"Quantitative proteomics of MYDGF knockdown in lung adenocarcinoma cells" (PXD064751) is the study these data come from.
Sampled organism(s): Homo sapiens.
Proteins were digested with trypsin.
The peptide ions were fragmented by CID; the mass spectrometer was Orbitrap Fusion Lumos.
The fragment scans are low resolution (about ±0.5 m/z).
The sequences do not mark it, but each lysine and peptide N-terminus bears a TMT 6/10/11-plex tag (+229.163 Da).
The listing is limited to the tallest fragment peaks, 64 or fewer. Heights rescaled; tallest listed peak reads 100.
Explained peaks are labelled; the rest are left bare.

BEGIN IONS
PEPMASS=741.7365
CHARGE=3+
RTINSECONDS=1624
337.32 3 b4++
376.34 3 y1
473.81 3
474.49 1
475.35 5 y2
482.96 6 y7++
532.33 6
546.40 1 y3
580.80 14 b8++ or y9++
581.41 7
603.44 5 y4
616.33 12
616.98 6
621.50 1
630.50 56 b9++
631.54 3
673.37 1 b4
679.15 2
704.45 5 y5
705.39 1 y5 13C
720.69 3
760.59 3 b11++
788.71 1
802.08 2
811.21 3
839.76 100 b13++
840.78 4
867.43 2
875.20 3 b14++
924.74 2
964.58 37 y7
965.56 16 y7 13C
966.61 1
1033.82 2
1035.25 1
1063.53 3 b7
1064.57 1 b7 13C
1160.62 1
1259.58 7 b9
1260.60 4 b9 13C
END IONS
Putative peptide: RDGDFENPVPYTGAVK (very strong)
Precursor error: +6.3 ppm; Share of listed intensity explained: 82%; From protein: Endoplasmic reticulum resident protein 29 (ERP29, P30040); Protein positions: 122-137; Taxon: Homo sapiens; Specificity: one end was not made by the enzyme; Residues whose order the peaks leave open: R1-D4, F5-N7, P8-V9, P10-Y11